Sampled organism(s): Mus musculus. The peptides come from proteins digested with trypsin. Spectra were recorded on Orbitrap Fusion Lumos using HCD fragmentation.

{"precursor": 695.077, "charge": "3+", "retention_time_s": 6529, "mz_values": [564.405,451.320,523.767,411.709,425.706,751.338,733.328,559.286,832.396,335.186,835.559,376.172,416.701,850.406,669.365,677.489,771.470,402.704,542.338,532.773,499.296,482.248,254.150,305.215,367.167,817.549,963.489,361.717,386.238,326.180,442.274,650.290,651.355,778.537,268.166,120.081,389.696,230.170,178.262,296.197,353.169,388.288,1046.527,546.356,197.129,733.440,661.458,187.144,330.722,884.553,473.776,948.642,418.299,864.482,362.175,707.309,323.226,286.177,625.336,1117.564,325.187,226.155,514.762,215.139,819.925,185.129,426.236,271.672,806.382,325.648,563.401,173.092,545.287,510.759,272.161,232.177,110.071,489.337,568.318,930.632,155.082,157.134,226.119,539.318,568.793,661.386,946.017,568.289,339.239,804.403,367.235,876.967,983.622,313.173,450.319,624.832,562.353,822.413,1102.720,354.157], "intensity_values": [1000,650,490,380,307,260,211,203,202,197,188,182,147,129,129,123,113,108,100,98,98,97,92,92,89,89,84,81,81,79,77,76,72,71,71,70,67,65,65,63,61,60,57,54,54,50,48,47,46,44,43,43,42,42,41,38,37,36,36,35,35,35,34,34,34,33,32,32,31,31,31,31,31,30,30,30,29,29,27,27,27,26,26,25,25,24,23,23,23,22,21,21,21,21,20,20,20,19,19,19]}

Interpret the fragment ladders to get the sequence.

The 3+ precursor ion, m/z 695.077, has neutral mass 2082.209 Da.

The y series is read from the C-terminus and starts from water plus a proton (19.018):
y1 451.320: +432.302 = K(+304.21)
y2 564.405: +113.085 = L/I
y3 677.489: +113.084 = L/I
y4 778.537: +101.048 = T
y5 835.559: +57.022 = G
y6 948.642: +113.083 = L/I
Gap between the last y ion and the whole peptide (MH+): 1134.57 = unidentified residues

b ions, from the N-terminus, starting at a proton (1.007):
b1 442.274: +441.267 = H with the terminal +304.21
b2 499.296: +57.022 = G
b3 650.290: +150.994 = C(+47.98)
b4 751.338: +101.048 = T
b5 850.406: +99.068 = V
b6 963.489: +113.083 = L/I

Given the precursor mass, the b ion at 963.489 and the y ion at 948.642 break bonds that are 172.09 apart: perhaps A + T (order unknown)

The steps fix [TMTpro]-HGC[Trioxidation]TVL{172.09}LGTLLK[TMTpro], where a mass stands for residues that they leave open. Each L may be isoleucine.

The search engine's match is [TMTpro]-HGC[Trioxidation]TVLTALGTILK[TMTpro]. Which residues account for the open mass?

TA accounts for the 172.09 gap (calc. 172.085).
Peptide mass: 2082.200 Da (calculated).

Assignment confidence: 90%
Peak assignments:
m/z 564.405: y2
m/z 451.320: y1
m/z 523.767: b7-H2O^2
m/z 425.706: b5^2
m/z 751.338: b4
m/z 733.328: b4-H2O
m/z 559.286: b8-H2O^2
m/z 832.396: b5-H2O
m/z 835.559: y5
m/z 376.172: b4^2
m/z 416.701: b5-H2O^2
m/z 850.406: b5
m/z 677.489: y3
m/z 532.773: b7^2
m/z 499.296: b2
m/z 482.248: b6^2
m/z 254.150: internal LGT-H2O
m/z 305.215: tag ion
m/z 367.167: b4-H2O^2
m/z 817.549: y5-H2O
m/z 963.489: b6
m/z 442.274: b1
m/z 650.290: b3
m/z 778.537: y4
m/z 268.166: internal LTA-H2O
m/z 1046.527: b7-H2O
m/z 197.129: internal LT-H2O
m/z 187.144: internal LT-CO
m/z 948.642: y6
m/z 286.177: internal LTA
m/z 1117.564: b8-H2O
m/z 215.139: internal LT
m/z 185.129: internal AL
m/z 325.648: b3^2
m/z 173.092: internal TA
m/z 272.161: internal LGT
m/z 110.071: immonium H
m/z 930.632: y6-H2O
m/z 155.082: internal TA-H2O
m/z 157.134: internal AL-CO
m/z 568.793: b8^2+i
m/z 568.289: b8^2
m/z 624.832: b9^2
m/z 822.413: a5
m/z 1102.720: y8-H2O